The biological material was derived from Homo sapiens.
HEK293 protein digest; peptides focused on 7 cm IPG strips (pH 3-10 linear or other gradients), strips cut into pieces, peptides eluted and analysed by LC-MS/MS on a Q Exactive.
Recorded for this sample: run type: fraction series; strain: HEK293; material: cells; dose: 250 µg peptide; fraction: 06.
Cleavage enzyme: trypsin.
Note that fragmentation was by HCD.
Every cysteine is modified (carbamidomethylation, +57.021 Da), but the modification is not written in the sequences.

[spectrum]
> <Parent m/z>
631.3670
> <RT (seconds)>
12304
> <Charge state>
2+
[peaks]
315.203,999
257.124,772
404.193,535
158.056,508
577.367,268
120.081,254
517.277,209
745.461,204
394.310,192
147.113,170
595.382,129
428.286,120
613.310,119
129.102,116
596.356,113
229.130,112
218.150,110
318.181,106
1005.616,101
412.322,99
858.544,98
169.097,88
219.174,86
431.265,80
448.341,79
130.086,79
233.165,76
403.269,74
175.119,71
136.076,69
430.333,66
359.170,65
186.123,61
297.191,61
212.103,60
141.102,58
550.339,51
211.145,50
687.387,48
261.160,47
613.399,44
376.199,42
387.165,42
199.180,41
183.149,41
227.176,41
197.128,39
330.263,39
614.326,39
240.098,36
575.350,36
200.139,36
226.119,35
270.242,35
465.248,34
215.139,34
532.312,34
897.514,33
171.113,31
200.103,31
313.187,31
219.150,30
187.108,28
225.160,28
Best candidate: [+43.0058]-NVFLLGFIPAK, very high, 99%
Theoretical neutral mass: 1260.7230 Da; Share of listed intensity explained: 72%; Backbone bonds with an ion: 9 of 10; Protein match: Regulator of nonsense transcripts 1 (UPF1, Q92900)
Assigned peaks:
y3	315.203
b2	257.124
b3	404.193
b1	158.056
imm. F	120.081
b4	517.277
y7	745.461
y1	147.113
y4	428.286
y1-H2O	129.102
a2	229.130
y2	218.150
int. LGF	318.181
y9	1005.616
y8	858.544
int. PA	169.097
int. FLLG	431.265
y1-NH3	130.086
int. FL-CO	233.165
y3-H2O	297.191
int. PA-CO	141.102
int. IP	211.145
b6	687.387
int. FL	261.160
a3	376.199
b3-NH3	387.165
int. LL-CO	199.180
int. IP-CO	183.149
int. LL	227.176
b2-NH3	240.098
y5	575.350
y2-H2O	200.139
int. LG	171.113